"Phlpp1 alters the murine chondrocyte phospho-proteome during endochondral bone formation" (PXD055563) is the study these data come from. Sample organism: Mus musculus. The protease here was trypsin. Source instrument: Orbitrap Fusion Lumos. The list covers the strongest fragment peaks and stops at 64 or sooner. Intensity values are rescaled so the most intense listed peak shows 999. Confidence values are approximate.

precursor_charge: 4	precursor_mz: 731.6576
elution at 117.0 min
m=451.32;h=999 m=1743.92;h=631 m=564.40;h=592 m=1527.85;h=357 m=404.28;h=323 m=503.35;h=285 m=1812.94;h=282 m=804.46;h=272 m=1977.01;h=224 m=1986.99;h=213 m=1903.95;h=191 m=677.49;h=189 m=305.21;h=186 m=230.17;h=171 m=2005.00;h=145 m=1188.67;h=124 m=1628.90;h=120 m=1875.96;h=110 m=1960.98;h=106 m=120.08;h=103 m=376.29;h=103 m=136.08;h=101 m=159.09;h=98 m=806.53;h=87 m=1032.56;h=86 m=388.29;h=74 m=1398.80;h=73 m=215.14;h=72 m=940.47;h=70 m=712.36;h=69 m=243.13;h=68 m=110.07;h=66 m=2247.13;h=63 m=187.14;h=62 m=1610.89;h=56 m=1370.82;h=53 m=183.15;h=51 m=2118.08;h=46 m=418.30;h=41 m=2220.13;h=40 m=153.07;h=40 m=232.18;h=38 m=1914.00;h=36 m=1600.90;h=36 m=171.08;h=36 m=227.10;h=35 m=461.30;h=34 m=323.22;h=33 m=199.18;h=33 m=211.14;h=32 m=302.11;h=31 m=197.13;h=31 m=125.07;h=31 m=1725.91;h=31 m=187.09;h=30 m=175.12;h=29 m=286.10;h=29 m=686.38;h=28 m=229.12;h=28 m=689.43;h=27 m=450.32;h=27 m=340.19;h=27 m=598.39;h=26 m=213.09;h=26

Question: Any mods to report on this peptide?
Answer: Yes, the peptide has a TMTpro tag on the N-terminus, carbamidomethylation on C13 and a TMTpro tag on K19.

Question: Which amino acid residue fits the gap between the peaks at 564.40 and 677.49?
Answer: A gap of 113.09 fits leucine or isoleucine (L/I), residue mass 113.08.

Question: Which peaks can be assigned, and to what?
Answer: 159.09 = imm(W) | 183.15 = PL-CO internal | 187.14 = TL-CO internal | 197.13 = TL-H2O internal | 211.14 = PL internal | 215.14 = TL internal | 229.12 = DL internal | 243.13 = LE internal | 302.11 = WD internal | 305.21 = cleaved tag | 340.19 = PLE internal | 376.29 = a1 | 404.28 = b1 | 451.32 = y1 | 503.35 = b2 | 564.40 = y2 | 677.49 = y3 | 689.43 = b3 | 804.46 = b4 | 806.53 = y4 | 1032.56 = b6 | 1188.67 = b7 | 1370.82 = a9 | 1398.80 = b9 | 1527.85 = b10 | 1600.90 = a11 | 1610.89 = b11-H2O | 1628.90 = b11 | 1725.91 = b12-H2O | 1743.92 = b12 | 1875.96 = a13 | 1903.95 = b13 | 1977.01 = a14 | 1986.99 = b14-H2O | 2005.00 = b14 | 2118.08 = b15 | 2247.13 = b16

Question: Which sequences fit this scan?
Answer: (tmtpro)-VVWDLDRPLETDC(cam)TLELLK(tmtpro)
How sure: 99%

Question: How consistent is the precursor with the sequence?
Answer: Referenced to the computed m/z of 731.6578, the error is -0.3 ppm.